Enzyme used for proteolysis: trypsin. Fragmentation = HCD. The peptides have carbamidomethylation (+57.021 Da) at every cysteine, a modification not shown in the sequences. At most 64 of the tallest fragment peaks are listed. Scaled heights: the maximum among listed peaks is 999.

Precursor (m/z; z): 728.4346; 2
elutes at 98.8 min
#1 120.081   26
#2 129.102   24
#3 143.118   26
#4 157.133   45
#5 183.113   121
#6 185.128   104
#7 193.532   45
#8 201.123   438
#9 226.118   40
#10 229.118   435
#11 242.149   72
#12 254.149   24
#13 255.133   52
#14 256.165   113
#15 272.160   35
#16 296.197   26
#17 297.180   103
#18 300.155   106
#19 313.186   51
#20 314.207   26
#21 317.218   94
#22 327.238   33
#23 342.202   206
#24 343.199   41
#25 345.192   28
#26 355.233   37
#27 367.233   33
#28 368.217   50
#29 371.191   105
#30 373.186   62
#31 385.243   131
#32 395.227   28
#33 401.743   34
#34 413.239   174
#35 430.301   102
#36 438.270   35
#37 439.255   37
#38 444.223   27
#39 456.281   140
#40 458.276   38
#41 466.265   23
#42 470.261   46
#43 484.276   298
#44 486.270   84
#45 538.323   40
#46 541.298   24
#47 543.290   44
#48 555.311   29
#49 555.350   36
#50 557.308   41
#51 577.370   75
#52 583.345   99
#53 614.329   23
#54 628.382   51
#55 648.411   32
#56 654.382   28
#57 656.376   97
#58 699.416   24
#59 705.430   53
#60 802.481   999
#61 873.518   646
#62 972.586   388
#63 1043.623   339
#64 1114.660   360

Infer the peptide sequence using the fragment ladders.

The 2+ precursor at m/z 728.4346 corresponds to a neutral mass of 1454.855 Da.

y ladder (C-terminus first), start = water + proton (19.018):
y ion 317.218: +298.200 = an unresolved gap
y ion 430.301: +113.083 = L/I
y ion 577.370: +147.069 = F
y ion 648.411: +71.041 = A
y ion 705.430: +57.019 = G
y ion 802.481: +97.051 = P
y ion 873.518: +71.037 = A
y ion 972.586: +99.068 = V
y ion 1043.623: +71.037 = A
y ion 1114.660: +71.037 = A
What is left from the last y ion to MH+: 341.20 = an unresolved gap

Take a proton (1.007) as the start and read the b series from the N-terminus:
b2 229.118: +228.111 = possibly D + L/I, or E + V, or M + P
b3 342.202: +113.084 = L/I
b4 413.239: +71.037 = A
b5 484.276: +71.037 = A
b6 583.345: +99.069 = V
b7 654.382: +71.037 = A

Together the steps give <228.111>LAAVAPGAFL<298.200>, with each open stretch written as its mass. Each L may be isoleucine.

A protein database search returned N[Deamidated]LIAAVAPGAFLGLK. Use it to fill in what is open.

228.111 Da is N[Deamidated]L, whose residues add up to 228.111.
298.200 Da is GLK, whose residues add up to 298.200.
Total: 1454.850 Da calculated, 1454.855 Da from the precursor.

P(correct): 99%
Ion assignments: 802.48 [y(8)+] | 873.52 [y(9)+] | 201.12 [a(2)+] | 229.12 [b(2)+] | 972.59 [y(10)+] | 1114.66 [y(12)+] | 1043.62 [y(11)+] | 484.28 [b(5)+] | 342.20 [b(3)+] | 413.24 [b(4)+] | 456.28 [a(5)+] | 385.24 [a(4)+] | 256.17 [internal-IAA] | 185.13 [internal-IA] | 430.30 [y(4)+] | 583.35 [b(6)+] | 317.22 [y(3)+] | 486.27 [internal-PGAFL] | 577.37 [y(5)+] | 242.15 [internal-AAV] | 373.19 [internal-PGAF] | 705.43 [y(7)+] | 313.19 [internal-AAVA] | 157.13 [internal-IA-CO] | 543.29 [internal-PGAFLG] | 226.12 [internal-APG] | 355.23 [internal-IAAV] | 555.35 [a(6)+] | 401.74 [y(8)++] | 648.41 [y(6)+] | 395.23 [b(4)-H2O+] | 654.38 [b(7)+] | 120.08 [imm. F] | 314.21 [a(3)+] | 129.10 [y(1)-H2O+] | 466.27 [b(5)-H2O+]